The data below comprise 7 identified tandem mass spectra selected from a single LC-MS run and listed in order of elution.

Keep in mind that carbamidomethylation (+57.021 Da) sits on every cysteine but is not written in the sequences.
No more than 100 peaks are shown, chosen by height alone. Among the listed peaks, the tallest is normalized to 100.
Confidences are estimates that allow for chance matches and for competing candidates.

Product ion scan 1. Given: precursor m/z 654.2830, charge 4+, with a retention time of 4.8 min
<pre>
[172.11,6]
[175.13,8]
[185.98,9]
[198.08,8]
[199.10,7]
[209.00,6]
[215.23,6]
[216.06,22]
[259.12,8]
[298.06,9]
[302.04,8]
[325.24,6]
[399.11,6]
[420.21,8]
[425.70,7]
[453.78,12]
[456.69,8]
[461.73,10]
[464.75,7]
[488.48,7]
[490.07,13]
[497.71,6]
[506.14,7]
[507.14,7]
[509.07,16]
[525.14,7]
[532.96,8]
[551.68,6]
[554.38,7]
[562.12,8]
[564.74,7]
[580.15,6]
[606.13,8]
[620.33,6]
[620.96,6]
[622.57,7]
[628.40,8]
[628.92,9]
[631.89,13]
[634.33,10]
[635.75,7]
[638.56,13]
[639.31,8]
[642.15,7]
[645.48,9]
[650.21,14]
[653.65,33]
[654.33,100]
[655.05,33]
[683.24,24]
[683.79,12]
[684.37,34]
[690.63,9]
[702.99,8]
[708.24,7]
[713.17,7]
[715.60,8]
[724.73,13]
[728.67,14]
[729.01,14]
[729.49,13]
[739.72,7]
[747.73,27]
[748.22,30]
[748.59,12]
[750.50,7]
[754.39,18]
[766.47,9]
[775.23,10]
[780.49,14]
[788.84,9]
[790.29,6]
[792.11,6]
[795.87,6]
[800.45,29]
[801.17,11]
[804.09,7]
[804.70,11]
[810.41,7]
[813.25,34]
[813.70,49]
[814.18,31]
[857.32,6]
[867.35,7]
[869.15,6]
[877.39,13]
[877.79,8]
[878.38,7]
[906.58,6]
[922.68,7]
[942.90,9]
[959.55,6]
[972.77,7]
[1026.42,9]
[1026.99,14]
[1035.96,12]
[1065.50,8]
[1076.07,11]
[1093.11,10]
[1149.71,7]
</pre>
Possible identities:
1. SKTNDGEEKMEGNSQETERCER (prob. 99%)
Assignments: 175.13 y1; 198.08 b2-H2O; 216.06 b2; 620.33 y4; 683.24 y11++; 748.22 y12++; 754.39 b14++; 800.45 y20+++; 813.70 y13++; 877.39 y14++; 1076.07 b19++; 1149.71 y19++

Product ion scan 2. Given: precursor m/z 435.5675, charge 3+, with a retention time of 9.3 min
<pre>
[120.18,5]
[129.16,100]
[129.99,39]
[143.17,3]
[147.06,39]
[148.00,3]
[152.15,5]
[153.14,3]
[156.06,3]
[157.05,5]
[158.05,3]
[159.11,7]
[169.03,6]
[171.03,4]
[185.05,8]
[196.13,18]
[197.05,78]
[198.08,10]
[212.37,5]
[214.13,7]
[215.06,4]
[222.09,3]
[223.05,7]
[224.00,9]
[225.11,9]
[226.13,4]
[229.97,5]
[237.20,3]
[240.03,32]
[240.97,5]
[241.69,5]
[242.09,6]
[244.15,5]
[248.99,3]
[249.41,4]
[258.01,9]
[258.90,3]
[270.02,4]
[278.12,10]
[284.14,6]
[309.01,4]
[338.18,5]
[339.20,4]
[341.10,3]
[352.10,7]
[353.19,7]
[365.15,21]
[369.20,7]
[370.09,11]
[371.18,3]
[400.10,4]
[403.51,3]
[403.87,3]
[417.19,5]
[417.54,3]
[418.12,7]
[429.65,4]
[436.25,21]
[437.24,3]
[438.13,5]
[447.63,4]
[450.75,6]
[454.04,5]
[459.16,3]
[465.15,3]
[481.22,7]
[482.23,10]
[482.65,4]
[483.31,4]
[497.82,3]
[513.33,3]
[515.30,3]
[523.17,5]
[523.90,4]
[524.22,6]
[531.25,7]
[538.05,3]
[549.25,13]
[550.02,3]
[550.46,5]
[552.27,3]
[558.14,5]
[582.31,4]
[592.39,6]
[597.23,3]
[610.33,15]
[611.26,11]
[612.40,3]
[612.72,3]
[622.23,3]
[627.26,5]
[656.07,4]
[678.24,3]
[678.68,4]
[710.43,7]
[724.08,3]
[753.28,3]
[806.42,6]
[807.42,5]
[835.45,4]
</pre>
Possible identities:
1. QIEQEKLASMK (prob. 98%)
Assignments: 129.16 y1-H2O; 147.06 y1; 214.13 a2; 242.09 b2; 278.12 y2; 365.15 y3; 370.09 b6-H2O++ or b6-NH3++; 482.23 b4-NH3; 549.25 y5; 610.33 b5-H2O; 806.42 y7

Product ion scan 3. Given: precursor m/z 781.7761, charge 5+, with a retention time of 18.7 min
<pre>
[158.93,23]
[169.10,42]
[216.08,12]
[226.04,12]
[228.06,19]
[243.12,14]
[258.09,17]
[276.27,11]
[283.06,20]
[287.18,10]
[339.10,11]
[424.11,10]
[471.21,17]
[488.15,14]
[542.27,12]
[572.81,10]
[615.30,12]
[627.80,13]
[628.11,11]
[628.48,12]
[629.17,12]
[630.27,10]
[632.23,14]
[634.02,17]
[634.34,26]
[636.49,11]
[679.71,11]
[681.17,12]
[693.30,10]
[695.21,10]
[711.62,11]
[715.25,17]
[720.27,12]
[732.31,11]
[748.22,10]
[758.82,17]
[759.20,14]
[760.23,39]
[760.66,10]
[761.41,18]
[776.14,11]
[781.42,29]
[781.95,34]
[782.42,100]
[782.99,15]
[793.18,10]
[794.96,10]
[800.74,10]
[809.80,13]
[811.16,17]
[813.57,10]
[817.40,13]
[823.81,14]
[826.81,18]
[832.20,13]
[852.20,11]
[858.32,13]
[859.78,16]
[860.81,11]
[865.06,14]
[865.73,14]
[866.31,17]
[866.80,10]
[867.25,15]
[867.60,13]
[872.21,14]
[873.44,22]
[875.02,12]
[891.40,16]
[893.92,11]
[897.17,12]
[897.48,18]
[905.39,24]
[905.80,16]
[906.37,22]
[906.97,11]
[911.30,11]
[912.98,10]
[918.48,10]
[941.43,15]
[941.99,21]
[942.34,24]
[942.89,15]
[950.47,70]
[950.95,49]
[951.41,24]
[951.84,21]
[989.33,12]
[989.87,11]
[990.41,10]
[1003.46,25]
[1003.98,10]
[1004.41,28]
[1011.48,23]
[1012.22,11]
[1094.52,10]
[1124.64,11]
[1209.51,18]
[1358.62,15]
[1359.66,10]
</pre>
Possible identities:
1. ASSNQIDQNRKDECYPVPANTSASFLNHKQEVEK (prob. 99%)
Assignments: 158.93 b2; 228.06 b3-H2O; 258.09 y2-H2O; 276.27 y2; 488.15 b5; 632.23 y5; 634.34 y17+++; 760.23 y6; 823.81 b14++; 897.48 y7; 905.39 b15++; 950.47 y17++; 1003.46 b17++; 1011.48 y8; 1124.64 y9; 1358.62 y11; 1359.66 y11 M+1

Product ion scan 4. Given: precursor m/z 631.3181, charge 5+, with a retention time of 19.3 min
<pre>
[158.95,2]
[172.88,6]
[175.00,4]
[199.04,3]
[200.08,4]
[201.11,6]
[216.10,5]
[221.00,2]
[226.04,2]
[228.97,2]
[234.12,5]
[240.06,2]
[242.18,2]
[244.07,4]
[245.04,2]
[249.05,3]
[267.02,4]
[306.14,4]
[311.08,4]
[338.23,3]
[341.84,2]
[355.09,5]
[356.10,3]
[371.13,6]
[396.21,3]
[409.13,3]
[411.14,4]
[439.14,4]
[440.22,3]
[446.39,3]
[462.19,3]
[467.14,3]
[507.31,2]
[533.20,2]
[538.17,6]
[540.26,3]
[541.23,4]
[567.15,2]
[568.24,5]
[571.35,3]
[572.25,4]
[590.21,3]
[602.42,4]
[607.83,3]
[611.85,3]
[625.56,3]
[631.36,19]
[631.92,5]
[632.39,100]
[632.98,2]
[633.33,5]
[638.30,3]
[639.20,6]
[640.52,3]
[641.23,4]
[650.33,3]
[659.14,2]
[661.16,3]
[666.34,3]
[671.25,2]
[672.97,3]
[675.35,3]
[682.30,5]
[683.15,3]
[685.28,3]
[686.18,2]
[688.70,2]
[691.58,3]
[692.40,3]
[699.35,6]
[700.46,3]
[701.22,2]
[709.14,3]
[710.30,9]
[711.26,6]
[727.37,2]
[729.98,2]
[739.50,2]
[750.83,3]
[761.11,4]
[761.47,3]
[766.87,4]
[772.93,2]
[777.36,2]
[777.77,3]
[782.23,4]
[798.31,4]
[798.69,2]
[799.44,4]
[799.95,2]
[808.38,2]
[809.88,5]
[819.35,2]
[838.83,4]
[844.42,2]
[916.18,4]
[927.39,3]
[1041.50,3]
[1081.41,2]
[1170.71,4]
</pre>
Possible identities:
1. TAEHEAAQQDLQSKFVAKENEVQSLHSK (prob. 99%)
Assignments: 234.12 y2; 371.13 y3; 439.14 b4; 541.23 b10++; 568.24 b5; 571.35 y5; 639.20 b6; 685.28 y12++; 691.58 y18+++; 699.35 y6; 700.46 y6 M+1; 710.30 b7; 711.26 b7 M+1; 729.98 y19+++; 798.31 y7; 808.38 y14++; 916.18 y16++; 927.39 y8; 1041.50 y9; 1081.41 b10

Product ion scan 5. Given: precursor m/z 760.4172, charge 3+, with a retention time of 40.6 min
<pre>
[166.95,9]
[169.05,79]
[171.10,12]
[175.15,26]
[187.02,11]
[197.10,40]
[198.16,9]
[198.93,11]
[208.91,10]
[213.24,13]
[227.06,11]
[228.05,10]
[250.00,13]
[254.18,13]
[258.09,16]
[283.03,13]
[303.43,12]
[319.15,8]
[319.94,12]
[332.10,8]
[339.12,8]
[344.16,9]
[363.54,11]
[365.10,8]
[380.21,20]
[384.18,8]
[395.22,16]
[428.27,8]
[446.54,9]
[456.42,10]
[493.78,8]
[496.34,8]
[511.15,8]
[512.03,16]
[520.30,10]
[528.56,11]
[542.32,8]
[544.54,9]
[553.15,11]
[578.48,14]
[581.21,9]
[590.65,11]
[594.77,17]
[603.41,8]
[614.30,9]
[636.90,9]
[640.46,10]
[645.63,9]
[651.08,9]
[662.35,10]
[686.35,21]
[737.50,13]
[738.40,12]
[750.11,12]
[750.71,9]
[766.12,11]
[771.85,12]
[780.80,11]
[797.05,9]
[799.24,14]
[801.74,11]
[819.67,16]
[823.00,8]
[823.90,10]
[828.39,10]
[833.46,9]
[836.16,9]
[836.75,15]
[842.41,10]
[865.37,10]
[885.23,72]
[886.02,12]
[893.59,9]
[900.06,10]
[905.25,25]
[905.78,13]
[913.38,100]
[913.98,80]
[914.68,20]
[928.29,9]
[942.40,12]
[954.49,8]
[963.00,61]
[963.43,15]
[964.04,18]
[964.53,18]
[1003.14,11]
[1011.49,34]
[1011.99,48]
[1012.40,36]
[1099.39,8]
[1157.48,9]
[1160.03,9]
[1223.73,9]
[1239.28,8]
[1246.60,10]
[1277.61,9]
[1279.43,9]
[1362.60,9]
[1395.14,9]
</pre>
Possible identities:
1. SGLPVGPENGVELSKEELIRR (prob. 90%)
Assignments: 175.15 y1; 258.09 b3; 511.15 b6; 603.41 y16-H2O+++; 636.90 y10++; 686.35 y5 or y11++; 737.50 b8; 771.85 y13++; 833.46 b9-H2O; 836.75 y14++; 885.23 y15++; 913.38 y16++; 963.00 y17++; 1011.99 y18++

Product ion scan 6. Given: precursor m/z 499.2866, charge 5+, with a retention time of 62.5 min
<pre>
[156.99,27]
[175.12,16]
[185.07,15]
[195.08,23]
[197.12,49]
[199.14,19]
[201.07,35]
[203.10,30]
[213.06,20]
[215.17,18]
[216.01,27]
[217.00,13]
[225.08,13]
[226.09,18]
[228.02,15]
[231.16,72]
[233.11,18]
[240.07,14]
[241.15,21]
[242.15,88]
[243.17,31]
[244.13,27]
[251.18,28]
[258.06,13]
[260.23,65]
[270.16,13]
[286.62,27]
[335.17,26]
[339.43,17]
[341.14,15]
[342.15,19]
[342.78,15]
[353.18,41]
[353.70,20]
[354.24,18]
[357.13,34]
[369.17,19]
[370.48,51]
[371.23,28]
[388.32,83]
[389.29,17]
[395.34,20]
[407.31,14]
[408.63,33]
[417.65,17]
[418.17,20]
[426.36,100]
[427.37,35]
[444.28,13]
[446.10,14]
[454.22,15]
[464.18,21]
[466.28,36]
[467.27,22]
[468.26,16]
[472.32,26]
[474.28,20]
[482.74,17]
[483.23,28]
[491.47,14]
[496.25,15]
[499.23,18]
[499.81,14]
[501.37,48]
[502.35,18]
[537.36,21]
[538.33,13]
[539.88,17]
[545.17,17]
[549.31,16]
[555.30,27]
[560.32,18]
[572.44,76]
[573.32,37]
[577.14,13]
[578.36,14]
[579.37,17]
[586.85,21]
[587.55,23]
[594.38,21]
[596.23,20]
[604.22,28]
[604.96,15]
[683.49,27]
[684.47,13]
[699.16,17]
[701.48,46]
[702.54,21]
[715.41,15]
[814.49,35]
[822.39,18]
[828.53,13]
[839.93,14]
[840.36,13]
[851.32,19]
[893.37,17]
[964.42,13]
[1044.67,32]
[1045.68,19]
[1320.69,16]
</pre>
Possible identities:
1. SKHLQEQLNELKTEIEALKLK (prob. 99%)
Assignments: 199.14 b2-NH3; 251.18 y4++; 260.23 y2; 335.17 b3-H2O; 353.18 b3; 388.32 y3; 389.29 y3 M+1; 426.36 b7++; 466.28 b4; 472.32 y8++ or y12+++; 482.74 b8++; 501.37 y4; 502.35 y4 M+1; 539.88 b9++; 572.44 y5; 573.32 y5 M+1; 586.85 y10++; 594.38 b5; 683.49 y6-H2O; 701.48 y6; 702.54 y6 M+1; 814.49 y7; 839.93 b14++; 1044.67 y9; 1045.68 y9 M+1; 1320.69 b11

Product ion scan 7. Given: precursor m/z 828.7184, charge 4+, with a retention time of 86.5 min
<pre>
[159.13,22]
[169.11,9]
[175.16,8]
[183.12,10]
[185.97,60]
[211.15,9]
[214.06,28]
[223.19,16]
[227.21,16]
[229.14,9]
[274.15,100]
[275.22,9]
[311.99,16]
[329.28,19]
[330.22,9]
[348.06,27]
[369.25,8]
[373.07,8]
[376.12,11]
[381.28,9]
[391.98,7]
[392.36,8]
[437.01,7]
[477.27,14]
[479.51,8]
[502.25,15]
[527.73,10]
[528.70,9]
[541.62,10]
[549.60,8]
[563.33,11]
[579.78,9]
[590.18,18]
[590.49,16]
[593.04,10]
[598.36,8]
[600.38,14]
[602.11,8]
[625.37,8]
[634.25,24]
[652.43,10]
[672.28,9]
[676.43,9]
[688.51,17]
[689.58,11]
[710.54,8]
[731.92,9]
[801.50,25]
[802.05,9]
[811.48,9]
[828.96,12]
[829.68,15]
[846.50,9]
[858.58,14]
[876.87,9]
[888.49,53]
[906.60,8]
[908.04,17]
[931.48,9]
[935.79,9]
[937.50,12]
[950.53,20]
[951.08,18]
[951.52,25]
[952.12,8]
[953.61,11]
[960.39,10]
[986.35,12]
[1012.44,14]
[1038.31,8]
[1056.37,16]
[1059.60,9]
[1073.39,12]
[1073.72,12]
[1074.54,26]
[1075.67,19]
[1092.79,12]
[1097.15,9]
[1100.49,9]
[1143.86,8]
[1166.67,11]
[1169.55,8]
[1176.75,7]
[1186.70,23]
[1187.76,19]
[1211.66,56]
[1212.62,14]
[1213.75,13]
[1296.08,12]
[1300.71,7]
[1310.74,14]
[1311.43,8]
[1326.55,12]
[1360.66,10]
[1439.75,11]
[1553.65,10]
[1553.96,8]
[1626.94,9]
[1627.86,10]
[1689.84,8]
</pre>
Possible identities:
1. NVDIFNKELLLIPIHLEVHWSLISVDVR (prob. 99%)
Assignments: 159.13 W immonium; 175.16 y1; 185.97 a2; 214.06 b2; 274.15 y2; 329.28 b3; 625.37 b16+++; 634.25 y16+++; 688.51 y6; 801.50 y7; 888.49 y8; 937.50 b16++; 950.53 y16++; 960.39 b8; 1073.39 b9; 1074.54 y9; 1075.67 y9 M+1; 1169.55 b10-NH3; 1176.75 y20++; 1186.70 b10; 1187.76 b10 M+1; 1211.66 y10; 1310.74 y11; 1439.75 y12; 1689.84 y14

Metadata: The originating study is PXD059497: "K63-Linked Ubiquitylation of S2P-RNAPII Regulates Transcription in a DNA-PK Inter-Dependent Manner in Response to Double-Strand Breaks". Origin (species): Homo sapiens. Experimental condition: strain: U2OS; material: cell lysate immunoprecipitate; treatment: neocarzinostatin; time: 2 h; antibody: control IgG; extract: immunoprecipitation, on-bead digestion. Protein digestion was performed with trypsin. Which instrument and fragmentation? Orbitrap Fusion Lumos and HCD. Expect fragment mass errors of up to 0.5 m/z.